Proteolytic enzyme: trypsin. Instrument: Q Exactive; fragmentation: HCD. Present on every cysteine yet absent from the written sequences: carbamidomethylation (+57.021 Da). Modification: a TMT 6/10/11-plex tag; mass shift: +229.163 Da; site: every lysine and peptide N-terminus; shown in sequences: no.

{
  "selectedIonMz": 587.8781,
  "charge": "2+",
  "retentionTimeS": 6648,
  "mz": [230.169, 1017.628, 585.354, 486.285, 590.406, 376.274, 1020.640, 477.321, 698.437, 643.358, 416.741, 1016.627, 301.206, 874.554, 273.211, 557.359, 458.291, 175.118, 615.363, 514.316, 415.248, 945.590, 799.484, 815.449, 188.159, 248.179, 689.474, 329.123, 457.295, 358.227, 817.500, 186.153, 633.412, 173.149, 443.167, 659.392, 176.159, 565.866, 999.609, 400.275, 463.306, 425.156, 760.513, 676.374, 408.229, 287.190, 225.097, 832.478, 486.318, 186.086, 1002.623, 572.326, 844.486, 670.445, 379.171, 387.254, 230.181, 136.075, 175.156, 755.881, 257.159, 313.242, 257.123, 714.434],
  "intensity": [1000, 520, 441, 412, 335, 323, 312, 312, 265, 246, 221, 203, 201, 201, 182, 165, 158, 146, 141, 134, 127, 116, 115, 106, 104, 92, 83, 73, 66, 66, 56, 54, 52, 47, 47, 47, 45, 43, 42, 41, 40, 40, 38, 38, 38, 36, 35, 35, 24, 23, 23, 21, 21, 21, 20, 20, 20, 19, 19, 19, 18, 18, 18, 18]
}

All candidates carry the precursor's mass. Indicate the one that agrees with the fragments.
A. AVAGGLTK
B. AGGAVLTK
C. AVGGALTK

AGGAVLTK, candidate B. Per candidate, the matched b and y ions number 9 for A, 13 for B and 11 for C.

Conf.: very likely, 90%
Assigned peaks:
ion	m/z
int(GGA)	186.086
intact tag	230.169
a1	273.211
b1	301.206
b2	358.227
y1	376.274
a3	387.254
b3	415.248
a4	458.291
y2	477.321
b4	486.285
a5	557.359
b5	585.354
y3	590.406
a6	670.445
y4	689.474
b6	698.437
y5	760.513
b7	799.484
y7	874.554